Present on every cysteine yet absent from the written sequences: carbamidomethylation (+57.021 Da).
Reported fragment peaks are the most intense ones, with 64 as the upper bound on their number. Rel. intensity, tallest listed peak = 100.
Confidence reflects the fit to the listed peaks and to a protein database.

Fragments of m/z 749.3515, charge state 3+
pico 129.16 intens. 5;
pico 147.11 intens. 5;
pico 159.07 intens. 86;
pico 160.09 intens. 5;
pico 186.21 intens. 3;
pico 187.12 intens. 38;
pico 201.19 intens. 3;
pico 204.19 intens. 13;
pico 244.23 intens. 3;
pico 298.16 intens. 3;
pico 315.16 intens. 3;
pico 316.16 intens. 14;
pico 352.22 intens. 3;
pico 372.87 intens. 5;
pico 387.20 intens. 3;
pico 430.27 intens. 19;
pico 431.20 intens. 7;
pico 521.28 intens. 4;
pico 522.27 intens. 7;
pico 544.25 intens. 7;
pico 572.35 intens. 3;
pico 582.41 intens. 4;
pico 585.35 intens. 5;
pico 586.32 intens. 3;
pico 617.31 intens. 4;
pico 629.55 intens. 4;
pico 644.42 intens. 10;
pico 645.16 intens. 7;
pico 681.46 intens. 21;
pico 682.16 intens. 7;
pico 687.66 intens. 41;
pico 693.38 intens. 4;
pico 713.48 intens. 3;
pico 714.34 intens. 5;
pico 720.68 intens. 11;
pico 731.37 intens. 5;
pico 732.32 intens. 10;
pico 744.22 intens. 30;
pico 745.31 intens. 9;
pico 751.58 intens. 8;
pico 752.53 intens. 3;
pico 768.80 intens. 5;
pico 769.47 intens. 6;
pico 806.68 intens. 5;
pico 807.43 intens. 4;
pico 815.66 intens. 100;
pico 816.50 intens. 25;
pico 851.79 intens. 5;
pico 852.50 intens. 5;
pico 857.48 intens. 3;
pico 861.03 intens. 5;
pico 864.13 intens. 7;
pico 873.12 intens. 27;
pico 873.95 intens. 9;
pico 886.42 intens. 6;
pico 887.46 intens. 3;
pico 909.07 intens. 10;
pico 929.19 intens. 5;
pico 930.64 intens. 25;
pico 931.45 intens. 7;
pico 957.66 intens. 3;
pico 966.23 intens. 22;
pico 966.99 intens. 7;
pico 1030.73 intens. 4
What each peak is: 147.11 y1; 204.19 y2; 430.27 y4; 744.22 y7; 857.48 y8; 629.55 y11^2; 693.38 y12^2; 815.66 y14^2; 873.12 y15^2; 930.64 y16^2; 966.23 y17^2; 644.42 y17^3; 687.66 y18^3; 720.68 y19^3; 187.12 b2; 316.16 b3; 387.20 b4; 617.31 b6; 714.34 b7; 909.07 b16^2; 315.16 y3-H2O; 298.16 b3-H2O; 159.07 a2; 431.20 y4+i; 745.31 y7+i
Shortlist:
  SVEADDPFKDRELPGCPEGK, probability 0.99
Mods: only the fixed ones | Formula: C95H148N26O35S | Monoisotopic mass: 2245.0321 Da | Backbone bonds with an ion: 14 of 19 | Taxon: Mus musculus | Neutral mass: 2245.033 Da

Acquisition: The sample was sourced from Mus musculus. Experimental condition: material: foetal testis; time: embryonic day 16.5; genotype: wild type; treatment: benzonase; extract: anti-HA immunoprecipitation. The digest was prepared with trypsin. Fragment spectra were generated by HCD and measured on Orbitrap Fusion Lumos. MS2 resolution: low (0.5 m/z tolerance).